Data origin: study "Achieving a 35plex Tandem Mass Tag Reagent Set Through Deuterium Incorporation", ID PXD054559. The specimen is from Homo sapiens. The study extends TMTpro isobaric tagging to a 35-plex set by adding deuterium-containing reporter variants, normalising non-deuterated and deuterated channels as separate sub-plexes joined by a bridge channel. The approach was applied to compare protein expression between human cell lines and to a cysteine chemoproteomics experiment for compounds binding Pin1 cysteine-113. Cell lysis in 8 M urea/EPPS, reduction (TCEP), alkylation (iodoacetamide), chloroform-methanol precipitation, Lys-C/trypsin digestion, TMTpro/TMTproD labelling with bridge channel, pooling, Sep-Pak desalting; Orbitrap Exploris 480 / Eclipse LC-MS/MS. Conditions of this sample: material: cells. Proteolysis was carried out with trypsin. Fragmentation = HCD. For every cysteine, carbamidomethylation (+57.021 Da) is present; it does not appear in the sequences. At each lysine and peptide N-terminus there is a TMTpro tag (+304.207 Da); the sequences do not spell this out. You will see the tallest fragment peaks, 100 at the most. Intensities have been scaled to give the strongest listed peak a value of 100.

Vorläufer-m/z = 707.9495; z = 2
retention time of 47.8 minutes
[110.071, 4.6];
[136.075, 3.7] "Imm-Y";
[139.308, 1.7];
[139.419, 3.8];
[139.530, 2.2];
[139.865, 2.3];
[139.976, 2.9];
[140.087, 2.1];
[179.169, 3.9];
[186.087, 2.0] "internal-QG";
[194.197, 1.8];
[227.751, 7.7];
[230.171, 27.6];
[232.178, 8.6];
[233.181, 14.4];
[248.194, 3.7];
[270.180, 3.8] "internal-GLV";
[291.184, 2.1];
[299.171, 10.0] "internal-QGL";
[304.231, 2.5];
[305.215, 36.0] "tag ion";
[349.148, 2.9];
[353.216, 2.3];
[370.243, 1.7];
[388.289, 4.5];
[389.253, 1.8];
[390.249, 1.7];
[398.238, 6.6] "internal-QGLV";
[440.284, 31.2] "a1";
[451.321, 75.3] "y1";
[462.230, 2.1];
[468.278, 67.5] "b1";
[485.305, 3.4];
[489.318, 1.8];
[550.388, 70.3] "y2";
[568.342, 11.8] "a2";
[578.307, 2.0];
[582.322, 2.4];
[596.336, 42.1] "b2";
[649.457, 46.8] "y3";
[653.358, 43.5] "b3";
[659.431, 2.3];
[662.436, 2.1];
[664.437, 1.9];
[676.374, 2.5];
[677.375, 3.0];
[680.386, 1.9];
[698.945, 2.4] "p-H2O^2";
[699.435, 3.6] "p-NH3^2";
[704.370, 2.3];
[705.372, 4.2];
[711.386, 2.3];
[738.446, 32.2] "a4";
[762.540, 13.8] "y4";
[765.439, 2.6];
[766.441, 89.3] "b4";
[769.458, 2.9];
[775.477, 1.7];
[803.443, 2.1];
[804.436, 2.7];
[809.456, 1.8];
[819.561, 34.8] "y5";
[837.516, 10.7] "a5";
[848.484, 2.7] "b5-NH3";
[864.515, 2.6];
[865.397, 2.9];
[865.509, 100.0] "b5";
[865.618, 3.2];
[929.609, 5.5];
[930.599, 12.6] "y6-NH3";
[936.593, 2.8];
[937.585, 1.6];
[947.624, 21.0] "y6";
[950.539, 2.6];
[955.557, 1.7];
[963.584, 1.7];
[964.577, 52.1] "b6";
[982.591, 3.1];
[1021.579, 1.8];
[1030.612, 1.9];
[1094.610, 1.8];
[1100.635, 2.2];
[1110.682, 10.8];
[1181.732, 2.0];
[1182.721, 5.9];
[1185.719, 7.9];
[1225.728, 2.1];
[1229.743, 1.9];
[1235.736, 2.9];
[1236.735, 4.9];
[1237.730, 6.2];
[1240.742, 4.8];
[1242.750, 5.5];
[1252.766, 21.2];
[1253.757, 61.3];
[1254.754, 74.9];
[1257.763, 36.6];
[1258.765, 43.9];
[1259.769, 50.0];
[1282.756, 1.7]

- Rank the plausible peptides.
  1) YQGLVVK - 99%

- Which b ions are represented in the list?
  b1, b2, b3, b4, b5 and b6.

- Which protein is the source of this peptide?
  E3 UFM1-protein ligase 1 (UFL1, O94874), residues 731 to 737; it is shared, with other genes numbering 1.

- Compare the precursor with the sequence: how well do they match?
  That is an error of +0.3 ppm, since the calculated m/z is 707.9493.